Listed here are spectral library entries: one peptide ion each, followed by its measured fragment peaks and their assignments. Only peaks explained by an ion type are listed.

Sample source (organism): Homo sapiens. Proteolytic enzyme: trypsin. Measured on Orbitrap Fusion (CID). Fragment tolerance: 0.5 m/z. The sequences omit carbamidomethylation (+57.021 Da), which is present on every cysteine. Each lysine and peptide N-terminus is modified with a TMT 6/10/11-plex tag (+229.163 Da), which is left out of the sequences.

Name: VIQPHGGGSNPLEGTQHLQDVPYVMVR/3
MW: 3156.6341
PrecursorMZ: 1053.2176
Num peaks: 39
442.43 76 b2
570.46 242 b3
571.45 83 b3 isotope
589.10 139 b10 2+
637.53 67 b11 2+
694.06 89 b12 2+
758.71 231 b13 2+
764.49 576 y6
765.47 232 y6 isotope
804.56 133 b5
822.13 175 y14 2+
828.67 105 b15-H2O 2+
863.56 652 y7
864.51 291 y7 isotope
901.78 190 b16 2+
970.28 282 b17 2+
978.57 153 y8
979.52 81 y8 isotope
991.83 196 y17 2+
1026.54 131 b18 2+
1090.92 227 b19 2+
1106.62 290 y9
1107.60 195 y9 isotope
1148.40 999 b20 2+
1176.66 169 b10
1177.82 197 y22 2+
1197.97 525 b21 2+
1219.69 231 y10
1220.73 141 y10 isotope
1294.97 318 y24 2+
1356.81 204 y11
1357.83 149 y11 isotope
1377.55 92 b24 2+
1484.81 57 y12
1492.20 57 b26 2+
1515.86 151 b13
1516.84 105 b13 isotope
1642.93 106 y14
1643.90 63 y14 isotope
Confidence in the match: 0.99

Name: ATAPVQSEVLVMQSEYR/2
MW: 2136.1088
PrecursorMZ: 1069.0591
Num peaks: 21
402.25 196 b2
473.31 154 b3
641.35 123 a5
669.39 210 b5
797.42 120 b6
813.38 291 y6
814.24 100 y6 isotope
912.39 160 y7
1013.57 128 b8
1025.52 206 y8
1060.41 119 p-H2O 2+
1225.72 107 b10
1324.78 169 b11
1325.94 126 b11 isotope
1455.78 127 b12
1583.95 153 b13
1664.87 999 y14
1665.78 301 y14 isotope
1735.88 196 y15
1736.88 143 y15 isotope
1836.88 188 y16
Confidence in the match: 0.99